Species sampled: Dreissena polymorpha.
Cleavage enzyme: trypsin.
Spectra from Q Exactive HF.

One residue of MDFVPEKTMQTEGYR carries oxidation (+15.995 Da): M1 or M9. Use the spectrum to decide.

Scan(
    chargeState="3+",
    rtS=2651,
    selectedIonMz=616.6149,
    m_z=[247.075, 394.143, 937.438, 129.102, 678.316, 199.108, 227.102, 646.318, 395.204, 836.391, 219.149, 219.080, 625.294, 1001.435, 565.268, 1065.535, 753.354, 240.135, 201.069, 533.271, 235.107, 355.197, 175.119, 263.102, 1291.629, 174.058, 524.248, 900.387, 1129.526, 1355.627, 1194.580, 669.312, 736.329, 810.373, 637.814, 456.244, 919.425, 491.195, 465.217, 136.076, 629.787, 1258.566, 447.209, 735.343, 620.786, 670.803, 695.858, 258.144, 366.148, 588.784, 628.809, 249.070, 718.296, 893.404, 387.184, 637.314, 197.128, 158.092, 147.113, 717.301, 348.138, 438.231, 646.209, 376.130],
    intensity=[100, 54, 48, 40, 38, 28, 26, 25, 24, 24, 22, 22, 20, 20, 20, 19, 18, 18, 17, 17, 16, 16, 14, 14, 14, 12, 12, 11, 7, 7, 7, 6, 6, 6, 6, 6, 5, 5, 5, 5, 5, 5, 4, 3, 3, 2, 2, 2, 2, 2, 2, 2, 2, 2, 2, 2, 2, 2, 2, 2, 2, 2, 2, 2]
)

Assigned site M9: MDFVPEKTM[Oxidation]QTEGYR. Ion evidence (b(2) at 247.075, b(3) at 394.143 and y(11)²⁺ at 678.316) fits M9, not M1.

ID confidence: near certain
Interpreted peaks: Imm-Y = 136.076, y(1)-NH3 = 158.092, y(1) = 175.119, VP internal = 197.128, PE-CO internal = 199.108, a(2) = 219.080, PE internal = 227.102, DF-CO internal = 235.107, EK-H2O internal = 240.135, b(2) = 247.075, EK internal = 258.144, DF internal = 263.102, PEK internal = 355.197, a(3) = 366.148, b(3)-H2O = 376.130, b(3) = 394.143, y(3) = 395.204, PEKT internal = 456.244, y(4) = 524.248, y(9)-CH4SO²⁺ = 533.271, y(9)²⁺ = 565.268, y(10)-H2O²⁺ = 620.786, y(5) = 625.294, y(10)²⁺ = 629.787, y(11)-CH4SO²⁺ = 646.318, y(11)-H2O²⁺ = 669.312, y(11)²⁺ = 678.316, y(6)-H2O = 735.343, y(6)-NH3 = 736.329, y(6) = 753.354, y(7)-CH4SO = 836.391, y(7) = 900.387, y(8)-CH4SO = 937.438, y(8) = 1001.435, y(9)-CH4SO = 1065.535, y(9) = 1129.526, y(10)-CH4SO = 1194.580, y(10) = 1258.566, y(11)-CH4SO = 1291.629, y(11) = 1355.627